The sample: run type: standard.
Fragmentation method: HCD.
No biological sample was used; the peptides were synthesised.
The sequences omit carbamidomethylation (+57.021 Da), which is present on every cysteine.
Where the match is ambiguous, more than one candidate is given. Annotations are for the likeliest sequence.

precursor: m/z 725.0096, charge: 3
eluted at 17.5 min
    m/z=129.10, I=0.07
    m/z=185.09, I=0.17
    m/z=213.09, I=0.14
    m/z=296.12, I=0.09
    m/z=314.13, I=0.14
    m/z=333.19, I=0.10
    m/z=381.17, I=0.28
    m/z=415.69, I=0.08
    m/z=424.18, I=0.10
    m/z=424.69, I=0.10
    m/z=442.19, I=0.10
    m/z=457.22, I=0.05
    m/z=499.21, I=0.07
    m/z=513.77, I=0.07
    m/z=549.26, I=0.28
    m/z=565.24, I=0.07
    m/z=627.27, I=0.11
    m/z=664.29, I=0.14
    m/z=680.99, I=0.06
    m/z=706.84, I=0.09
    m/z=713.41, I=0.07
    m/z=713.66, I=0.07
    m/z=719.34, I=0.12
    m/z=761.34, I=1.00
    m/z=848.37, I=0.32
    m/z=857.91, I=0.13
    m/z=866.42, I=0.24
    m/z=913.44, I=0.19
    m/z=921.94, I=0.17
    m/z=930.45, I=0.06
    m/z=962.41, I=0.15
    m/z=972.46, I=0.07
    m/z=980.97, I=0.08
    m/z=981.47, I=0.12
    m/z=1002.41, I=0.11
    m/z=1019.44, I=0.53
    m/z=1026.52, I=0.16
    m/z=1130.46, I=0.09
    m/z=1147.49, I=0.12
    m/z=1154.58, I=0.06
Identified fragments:
185.09 → a2
213.09 → b2
296.12 → b3-H2O
314.13 → b3
333.19 → y3
381.17 → y7²⁺
415.69 → y8-H2O²⁺
424.18 → b4-H2O
424.69 → y8²⁺
442.19 → b4
457.22 → b9²⁺
499.21 → b5
513.77 → b10²⁺
549.26 → y5
565.24 → y11-H2O²⁺
627.27 → b6
664.29 → y6
706.84 → b14²⁺
719.34 → p-NH3³⁺
761.34 → y7
848.37 → y8
857.91 → y17-NH3²⁺
866.42 → y17²⁺
913.44 → b9
921.94 → y18-NH3²⁺
930.45 → y18²⁺
962.41 → y9
972.46 → y19-NH3²⁺
980.97 → y19²⁺
981.47 → y19²⁺ iso1
1002.41 → y10-NH3
1019.44 → y10
1026.52 → b10
1130.46 → y11-NH3
1147.49 → y11
1154.58 → b11
Candidate sequences:
* DPTQGQKSALQGNSPDSEASR - very high, 99%
Calculated monoisotopic mass: 2172.0043 Da
Intensity explained: 96%
Bonds covered: 14 of 20
Neutral mass: 2172.007 Da
Stretches of unproven order: D1-P2, K7-A9, S17-E18, A19-R21